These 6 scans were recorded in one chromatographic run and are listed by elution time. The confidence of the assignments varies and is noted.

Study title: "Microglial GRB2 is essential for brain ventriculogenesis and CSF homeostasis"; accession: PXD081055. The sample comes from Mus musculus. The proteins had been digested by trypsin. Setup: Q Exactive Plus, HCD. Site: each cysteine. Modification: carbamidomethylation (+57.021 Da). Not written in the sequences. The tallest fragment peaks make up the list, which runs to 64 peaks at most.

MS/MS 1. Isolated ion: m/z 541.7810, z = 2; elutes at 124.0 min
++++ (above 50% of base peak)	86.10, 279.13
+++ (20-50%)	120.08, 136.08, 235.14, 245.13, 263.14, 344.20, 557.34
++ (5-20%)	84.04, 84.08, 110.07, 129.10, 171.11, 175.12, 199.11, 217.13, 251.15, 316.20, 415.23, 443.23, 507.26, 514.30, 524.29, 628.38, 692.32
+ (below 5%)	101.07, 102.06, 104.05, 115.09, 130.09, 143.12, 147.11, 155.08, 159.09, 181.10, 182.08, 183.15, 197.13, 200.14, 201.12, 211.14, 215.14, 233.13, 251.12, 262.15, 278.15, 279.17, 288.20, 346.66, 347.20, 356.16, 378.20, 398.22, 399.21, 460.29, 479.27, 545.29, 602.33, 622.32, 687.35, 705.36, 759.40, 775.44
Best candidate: YVPTPFVPY
Probability: 98%
Not ruled out: nothing close
Cleavages seen: 5 of 8 | Peptide ends: one end was not made by the enzyme | Order taken from the database: Y1-V2, P3-T4, P5-F6
Peak identities: {"y(1)": 182.08, "y(2)": 279.13, "y(3)": 378.20, "y(5)": 622.32, "b(2)": 263.14, "b(6)": 705.36, "y(4)-H2O": 507.26, "b(2)-H2O": 245.13, "b(4)-H2O": 443.23, "b(6)-H2O": 687.35, "a(2)": 235.14, "int PT-CO": 171.11, "int PT-H2O": 181.10, "int VP": 197.13, "int PT": 199.11, "int PFV": 344.20, "imm. F": 120.08, "imm. Y": 136.08}

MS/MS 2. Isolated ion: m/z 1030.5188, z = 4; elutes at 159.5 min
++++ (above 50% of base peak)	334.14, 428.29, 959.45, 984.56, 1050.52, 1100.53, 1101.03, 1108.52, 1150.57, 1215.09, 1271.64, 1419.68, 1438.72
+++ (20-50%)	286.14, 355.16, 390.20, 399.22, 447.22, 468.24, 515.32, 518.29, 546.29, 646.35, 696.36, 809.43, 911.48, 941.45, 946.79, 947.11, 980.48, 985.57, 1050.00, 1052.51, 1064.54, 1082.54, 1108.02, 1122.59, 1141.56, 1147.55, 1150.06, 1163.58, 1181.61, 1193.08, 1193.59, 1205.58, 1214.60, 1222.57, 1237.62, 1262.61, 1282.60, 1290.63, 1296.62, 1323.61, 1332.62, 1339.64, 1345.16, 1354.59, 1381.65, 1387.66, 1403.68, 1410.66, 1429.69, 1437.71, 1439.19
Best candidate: LDPQELLSWVVPNNQGIAQEEALHLIDEM[Oxidation]DLNSDKK with an M+1 precursor
Probability: 60%
Not ruled out: another sequence or form, 40%
Peak identities: {"y(11)": 1323.61, "y(19)(2+)": 1108.02, "y(21)(2+)": 1193.08, "y(25)(2+)": 1419.68, "y(25)(3+)": 946.79, "y(30)(3+)": 1141.56, "b(6)": 696.36, "b(7)": 809.43, "b(9)": 1082.54, "b(10)": 1181.61, "y(25)-H2O(2+)": 1410.66, "b(9)-H2O": 1064.54, "y(19)(2+) M+1": 1108.52}

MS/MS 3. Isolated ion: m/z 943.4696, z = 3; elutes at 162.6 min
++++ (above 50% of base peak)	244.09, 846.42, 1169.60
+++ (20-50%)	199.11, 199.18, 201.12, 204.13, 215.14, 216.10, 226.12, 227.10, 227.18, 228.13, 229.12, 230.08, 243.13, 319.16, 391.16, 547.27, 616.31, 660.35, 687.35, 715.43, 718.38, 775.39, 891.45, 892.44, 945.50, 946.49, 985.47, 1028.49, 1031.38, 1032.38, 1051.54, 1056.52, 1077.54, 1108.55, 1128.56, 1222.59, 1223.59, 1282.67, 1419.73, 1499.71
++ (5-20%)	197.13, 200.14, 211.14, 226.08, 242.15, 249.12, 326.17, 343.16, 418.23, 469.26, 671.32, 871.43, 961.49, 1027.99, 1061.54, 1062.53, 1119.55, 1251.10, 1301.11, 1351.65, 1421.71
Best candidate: LLTNMTVTN[Deamidated]EYQHILANSISDFFR
Probability: 70%
Not ruled out: LLTNMTVTNEYQ[Deamidated]HILANSISDFFR, 15%; LLTN[Deamidated]MTVTNEYQHILANSISDFFR, 10%
The fragments leave the site open.
Peak identities (top candidate): {"y(3)": 469.26, "y(5)": 671.32, "y(7)": 871.43, "y(8)": 985.47, "y(9)": 1056.52, "y(10)": 1169.60, "y(11)": 1282.67, "y(12)": 1419.73, "y(17)(2+)": 1028.49, "y(19)(2+)": 1128.56, "y(21)(2+)": 1251.10, "b(2)": 227.18, "y(19)-H2O(2+)": 1119.55, "a(2)": 199.18}

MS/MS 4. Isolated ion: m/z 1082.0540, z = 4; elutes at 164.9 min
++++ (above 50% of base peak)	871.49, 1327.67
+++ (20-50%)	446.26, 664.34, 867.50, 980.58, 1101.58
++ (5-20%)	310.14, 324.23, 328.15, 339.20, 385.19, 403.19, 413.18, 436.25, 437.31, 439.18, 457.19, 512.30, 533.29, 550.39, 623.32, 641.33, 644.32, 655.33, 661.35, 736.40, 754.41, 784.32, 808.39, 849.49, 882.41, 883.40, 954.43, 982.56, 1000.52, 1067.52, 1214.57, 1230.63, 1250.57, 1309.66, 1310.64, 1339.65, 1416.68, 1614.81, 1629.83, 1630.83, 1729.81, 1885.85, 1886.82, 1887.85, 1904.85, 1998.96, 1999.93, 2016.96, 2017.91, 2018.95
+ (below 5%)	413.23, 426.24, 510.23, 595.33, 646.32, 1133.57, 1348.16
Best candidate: EGPFPLILLPQFGGYWIEGTNHEISSLPETEPLQSPTTK with an M+2 precursor
Probability: 85%
Not ruled out: another sequence or form, 15%
Cleavages seen: 14 of 38 | Order taken from the database: E1-L6, P10-E18, G19-I24, S25-L27, P32-L33, P36-K39
Peak identities: {"y(4)": 446.26, "y(5)": 533.29, "y(6)": 661.35, "y(8)": 871.49, "y(8)(2+)": 436.25, "y(9)": 1000.52, "y(10)": 1101.58, "y(11)": 1230.63, "y(12)": 1327.67, "y(12)(2+)": 664.34, "y(15)": 1614.81, "y(21)(2+)": 1133.57, "b(6)": 641.33, "b(7)": 754.41, "b(8)": 867.50, "b(9)": 980.58, "y(6)-NH3": 644.32, "y(12)-H2O": 1309.66, "y(12)-NH3": 1310.64, "y(12)-H2O(2+)": 655.33, "b(4)-H2O": 413.18, "b(5)-H2O": 510.23, "b(6)-H2O": 623.32, "b(7)-H2O": 736.40, "b(8)-H2O": 849.49, "int PET-H2O": 310.14, "int PLI": 324.23, "int PET": 328.15, "int LPQ": 339.20, "int PLQS": 426.24, "int PLIL": 437.31, "int PETE": 457.19, "int PLILL": 550.39}

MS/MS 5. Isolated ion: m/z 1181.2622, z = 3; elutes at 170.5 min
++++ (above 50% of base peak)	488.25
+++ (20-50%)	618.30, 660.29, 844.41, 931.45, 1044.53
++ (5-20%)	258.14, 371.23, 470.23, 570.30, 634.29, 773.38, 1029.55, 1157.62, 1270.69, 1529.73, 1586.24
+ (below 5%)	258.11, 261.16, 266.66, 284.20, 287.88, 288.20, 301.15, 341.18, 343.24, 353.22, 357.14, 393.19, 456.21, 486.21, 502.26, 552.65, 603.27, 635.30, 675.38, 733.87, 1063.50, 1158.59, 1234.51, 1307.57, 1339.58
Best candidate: SLGIIMGYIDDPDKYQQGFELLLSALGDPSER with an M+1 precursor
Probability: 55%
Not ruled out: SLGIIMGYIDDPDKYQ[Deamidated]QGFELLLSALGDPSER, 15%; SLGIIMGYIDDPDKYQQ[Deamidated]GFELLLSALGDPSER, 15%
The 1 Da shift has two readings: isotope or deamidation.
Peak identities (top candidate): {"y(4)": 488.25, "y(5)": 603.27, "y(6)": 660.29, "y(7)": 773.38, "y(8)": 844.41, "y(9)": 931.45, "y(10)": 1044.53, "y(11)": 1157.62, "y(12)": 1270.69, "b(3)": 258.14, "b(4)": 371.23, "y(4)-H2O": 470.23, "y(11)-H2O(2+)": 570.30, "b(4)-H2O": 353.22, "a(4)": 343.24, "int PDK": 341.18, "int GDPS": 357.14, "int DPDK": 456.21}

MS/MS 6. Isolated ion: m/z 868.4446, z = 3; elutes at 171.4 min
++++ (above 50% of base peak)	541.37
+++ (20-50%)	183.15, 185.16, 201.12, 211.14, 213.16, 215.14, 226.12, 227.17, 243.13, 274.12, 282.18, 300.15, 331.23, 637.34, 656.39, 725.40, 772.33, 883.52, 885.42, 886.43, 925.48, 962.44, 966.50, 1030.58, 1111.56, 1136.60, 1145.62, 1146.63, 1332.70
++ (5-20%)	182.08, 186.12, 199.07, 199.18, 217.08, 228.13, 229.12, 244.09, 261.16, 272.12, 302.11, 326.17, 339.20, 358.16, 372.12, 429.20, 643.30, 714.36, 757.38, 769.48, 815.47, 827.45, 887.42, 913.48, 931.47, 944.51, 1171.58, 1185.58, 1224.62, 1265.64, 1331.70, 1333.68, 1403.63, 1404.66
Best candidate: IEDALDDLIGDVWDFNLDPIALK with an M+3 precursor
Probability: 99%
Not ruled out: nothing close
Cleavages seen: 13 of 22 | Order taken from the database: I1-E2, L5-D7, I9-V12, P19-I20, A21-K23
Peak identities: {"y(3)": 331.23, "y(5)": 541.37, "y(6)": 656.39, "y(7)": 769.48, "y(8)": 883.52, "y(9)": 1030.58, "y(10)": 1145.62, "y(11)": 1331.70, "b(2)": 243.13, "b(3)": 358.16, "b(4)": 429.20, "b(7)": 772.33, "b(8)": 885.42, "a(2)": 215.14, "int GDV": 272.12, "int PIA": 282.18, "int DAL": 300.15, "int LDP": 326.17, "b(8) M+1": 886.43, "y(10) M+1": 1146.63, "y(11) M+1": 1332.70}